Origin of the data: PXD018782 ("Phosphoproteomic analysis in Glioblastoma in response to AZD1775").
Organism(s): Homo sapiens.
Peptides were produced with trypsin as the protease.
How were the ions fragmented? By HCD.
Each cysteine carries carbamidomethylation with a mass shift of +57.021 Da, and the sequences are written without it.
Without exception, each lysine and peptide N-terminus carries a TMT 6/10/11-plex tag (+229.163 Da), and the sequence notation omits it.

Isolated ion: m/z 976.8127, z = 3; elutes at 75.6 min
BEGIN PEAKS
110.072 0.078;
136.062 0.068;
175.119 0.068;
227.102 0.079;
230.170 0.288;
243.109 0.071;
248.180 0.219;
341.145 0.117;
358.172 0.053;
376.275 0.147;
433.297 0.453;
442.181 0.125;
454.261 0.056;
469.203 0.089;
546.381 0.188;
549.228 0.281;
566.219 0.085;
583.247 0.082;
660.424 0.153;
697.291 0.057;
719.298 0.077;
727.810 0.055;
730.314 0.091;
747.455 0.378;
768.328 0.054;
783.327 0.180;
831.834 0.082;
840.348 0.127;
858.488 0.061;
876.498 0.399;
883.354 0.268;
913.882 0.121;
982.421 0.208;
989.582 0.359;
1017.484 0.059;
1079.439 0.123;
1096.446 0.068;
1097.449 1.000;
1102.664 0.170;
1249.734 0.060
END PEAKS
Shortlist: {"SHY(ph)ADVDPENQNFLLESNLGK": "confident"}
Modified residues: phosphorylation on Y3 | Formula: C120[13C]8H197N30[15N]2O44P | Calculated mass: 2927.4108 Da | Mass error: +1.9 ppm | Intensity explained: 90% | Bond coverage: 17 of 20 | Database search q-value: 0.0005
Ion assignments: 376.275 (y1), 433.297 (y2), 546.381 (y3), 660.424 (y4), 747.455 (y5), 876.498 (y6), 989.582 (y7), 1102.664 (y8), 1249.734 (y9), 454.261 (b2), 697.291 (b3), 768.328 (b4), 883.354 (b5), 442.181 (b5(2+)), 982.421 (b6), 1097.449 (b7), 549.228 (b7(2+)), 719.298 (b10(2+)), 783.327 (b11(2+)), 840.348 (b12(2+)), 913.882 (b13(2+)), 858.488 (y6-H2O), 1079.439 (b7-H2O), 831.834 (b12-NH3(2+)), 227.102 (internal-PE), 243.109 (internal-NQ), 341.145 (internal-PEN), 469.203 (internal-PENQ), 583.247 (internal-PENQN), 730.314 (internal-PENQNF), 110.072 (immonium H), 230.170 (tag ion)